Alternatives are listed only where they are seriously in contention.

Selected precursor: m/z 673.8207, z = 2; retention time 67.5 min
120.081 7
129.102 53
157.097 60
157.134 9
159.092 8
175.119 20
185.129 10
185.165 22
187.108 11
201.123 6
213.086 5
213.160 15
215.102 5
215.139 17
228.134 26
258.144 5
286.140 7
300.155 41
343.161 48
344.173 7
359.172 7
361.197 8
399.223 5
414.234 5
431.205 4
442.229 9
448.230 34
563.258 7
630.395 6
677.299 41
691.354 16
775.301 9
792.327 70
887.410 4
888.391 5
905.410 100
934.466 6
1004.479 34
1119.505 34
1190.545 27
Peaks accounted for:
ion	m/z
y1	175.119
y2	361.197
y3	448.230
y4	563.258
y5	677.299
y6	792.327
y7	905.410
y8	1004.479
y9	1119.505
y10	1190.545
b1	157.097
b2	228.134
b3	343.161
b4	442.229
y2-NH3	344.173
y3-NH3	431.205
y6-NH3	775.301
y7-NH3	888.391
a1	129.102
a4	414.234
int(VI-CO)	185.165
int(DV-CO)	187.108
int(VI)	213.160
int(DV)	215.102
int(ADV)	286.140
int(ADVI)	399.223
imm W	159.092
Interpretation: (carb)-LADVIDNDSWR (secure)
Elemental formula: C57H87N17O21; Monoisotopic mass: 1345.6262 Da; Precursor mass error: +0.4 ppm; Precursor neutral mass: 1345.627 Da

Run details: The sample material stems from Homo sapiens. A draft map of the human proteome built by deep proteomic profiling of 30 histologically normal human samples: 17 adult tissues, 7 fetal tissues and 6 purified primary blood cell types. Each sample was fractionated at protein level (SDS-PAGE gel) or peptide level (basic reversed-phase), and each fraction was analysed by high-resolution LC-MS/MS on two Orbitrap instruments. Sample details: clinical group: histologically normal; time: adult; material: monocytes; extract: basic reversed-phase peptide fractionation; method: basic reversed-phase fractionation, LTQ Orbitrap Elite; fraction: 07. Dissociation method: HCD.